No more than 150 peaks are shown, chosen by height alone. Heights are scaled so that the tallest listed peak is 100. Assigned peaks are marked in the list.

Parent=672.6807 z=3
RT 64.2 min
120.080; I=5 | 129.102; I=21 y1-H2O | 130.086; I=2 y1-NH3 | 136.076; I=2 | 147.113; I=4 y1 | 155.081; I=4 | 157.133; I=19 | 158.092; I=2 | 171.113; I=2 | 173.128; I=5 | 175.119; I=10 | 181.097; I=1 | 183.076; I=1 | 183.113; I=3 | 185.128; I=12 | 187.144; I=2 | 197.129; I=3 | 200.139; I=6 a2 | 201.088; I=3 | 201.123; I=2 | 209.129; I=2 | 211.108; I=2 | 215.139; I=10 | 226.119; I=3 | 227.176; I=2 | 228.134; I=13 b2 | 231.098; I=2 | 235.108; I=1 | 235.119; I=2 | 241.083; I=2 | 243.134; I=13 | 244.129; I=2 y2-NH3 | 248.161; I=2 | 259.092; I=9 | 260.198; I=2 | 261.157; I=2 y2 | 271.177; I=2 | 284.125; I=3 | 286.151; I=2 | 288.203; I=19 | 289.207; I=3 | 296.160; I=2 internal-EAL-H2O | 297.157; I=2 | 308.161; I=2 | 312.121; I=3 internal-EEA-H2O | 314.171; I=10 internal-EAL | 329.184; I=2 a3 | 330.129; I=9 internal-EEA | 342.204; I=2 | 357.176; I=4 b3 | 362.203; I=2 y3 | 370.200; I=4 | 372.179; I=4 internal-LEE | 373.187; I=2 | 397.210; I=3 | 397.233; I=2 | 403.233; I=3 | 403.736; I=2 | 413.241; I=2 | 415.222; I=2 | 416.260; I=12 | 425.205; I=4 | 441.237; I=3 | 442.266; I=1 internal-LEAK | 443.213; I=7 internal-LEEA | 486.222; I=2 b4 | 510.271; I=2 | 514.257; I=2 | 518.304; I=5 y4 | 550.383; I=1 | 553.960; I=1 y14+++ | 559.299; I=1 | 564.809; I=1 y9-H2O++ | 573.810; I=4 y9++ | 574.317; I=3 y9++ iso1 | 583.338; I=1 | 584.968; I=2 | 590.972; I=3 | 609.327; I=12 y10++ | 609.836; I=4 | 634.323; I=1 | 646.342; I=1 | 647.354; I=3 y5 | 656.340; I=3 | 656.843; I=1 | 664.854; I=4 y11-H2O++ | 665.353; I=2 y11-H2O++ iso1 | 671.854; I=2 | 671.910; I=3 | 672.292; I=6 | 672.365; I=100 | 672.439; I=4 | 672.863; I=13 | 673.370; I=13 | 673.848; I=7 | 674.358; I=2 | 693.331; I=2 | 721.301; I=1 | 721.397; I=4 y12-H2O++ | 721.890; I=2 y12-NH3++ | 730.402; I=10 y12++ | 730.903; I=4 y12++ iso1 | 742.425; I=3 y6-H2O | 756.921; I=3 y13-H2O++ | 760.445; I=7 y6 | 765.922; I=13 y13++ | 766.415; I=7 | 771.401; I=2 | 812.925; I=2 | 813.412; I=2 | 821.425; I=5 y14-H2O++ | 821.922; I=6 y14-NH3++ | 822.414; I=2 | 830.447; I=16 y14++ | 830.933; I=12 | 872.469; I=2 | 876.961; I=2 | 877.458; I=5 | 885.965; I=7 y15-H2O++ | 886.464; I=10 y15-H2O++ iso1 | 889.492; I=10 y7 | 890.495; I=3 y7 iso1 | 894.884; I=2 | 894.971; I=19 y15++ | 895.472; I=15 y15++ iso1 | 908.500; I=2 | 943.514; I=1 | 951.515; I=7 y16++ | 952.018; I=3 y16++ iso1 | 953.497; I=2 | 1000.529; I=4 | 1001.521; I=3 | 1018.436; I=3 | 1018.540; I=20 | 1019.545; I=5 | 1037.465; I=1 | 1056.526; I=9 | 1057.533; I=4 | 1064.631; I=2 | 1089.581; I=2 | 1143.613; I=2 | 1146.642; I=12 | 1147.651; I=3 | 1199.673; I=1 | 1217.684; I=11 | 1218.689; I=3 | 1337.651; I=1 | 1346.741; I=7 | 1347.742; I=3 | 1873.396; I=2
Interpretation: (carb)-ALEEALEAKEELERTNK
Confidence: 99%
Calculated mass: 2015.0171 Da; Precursor mass error: +1.6 ppm; Intensity explained: 35%; Backbone bonds with an ion: 14 of 16; Organism: Homo sapiens; Neutral mass: 2015.020 Da; Order not fixed by the main ion series: L6-E7, K9-E10

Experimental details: Taxonomy: Homo sapiens. Digestion enzyme: trypsin. The experiment used HCD for fragmentation.